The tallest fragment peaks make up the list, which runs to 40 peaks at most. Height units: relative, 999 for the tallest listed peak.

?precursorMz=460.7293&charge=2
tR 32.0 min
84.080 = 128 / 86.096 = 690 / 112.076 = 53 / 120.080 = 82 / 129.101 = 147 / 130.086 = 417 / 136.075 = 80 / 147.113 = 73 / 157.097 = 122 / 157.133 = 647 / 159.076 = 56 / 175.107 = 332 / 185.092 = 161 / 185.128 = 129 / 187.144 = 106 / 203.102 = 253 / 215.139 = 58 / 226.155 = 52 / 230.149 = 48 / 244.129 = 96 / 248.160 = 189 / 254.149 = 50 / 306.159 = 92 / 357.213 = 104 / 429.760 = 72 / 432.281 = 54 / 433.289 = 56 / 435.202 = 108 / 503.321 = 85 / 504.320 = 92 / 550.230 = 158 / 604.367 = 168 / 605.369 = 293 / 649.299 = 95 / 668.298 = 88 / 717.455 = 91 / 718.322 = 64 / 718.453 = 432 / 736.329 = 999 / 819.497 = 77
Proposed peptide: AISVDEMR (0.99)
Formula: C37H65N11O14S; Calculated mass: 919.4433 Da; Precursor mass error: +0.8 ppm; Matched intensity: 43%; Cleavages seen: 5 of 7; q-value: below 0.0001; From protein: Protein phosphatase 2C domain-containing protein (TGME49_218590, S8FZM1); Position in protein: 857-864
Peaks accounted for: y6 = 736.329; L/I immonium = 86.096; a2 = 157.133; y4 = 550.230; b2 = 185.128; y3 = 435.202; y5 = 649.299; y2 = 306.159; y6-H2O = 718.322; b3-H2O = 254.149

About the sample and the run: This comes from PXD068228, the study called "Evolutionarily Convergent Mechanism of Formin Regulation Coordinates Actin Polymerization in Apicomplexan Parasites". The origin of the sample is Toxoplasma gondii ME49. Sample conditions: strain: ME49; extract: in-gel tryptic digest. The proteins had been digested by trypsin. The mass spectrometer used for acquisition was Orbitrap Eclipse.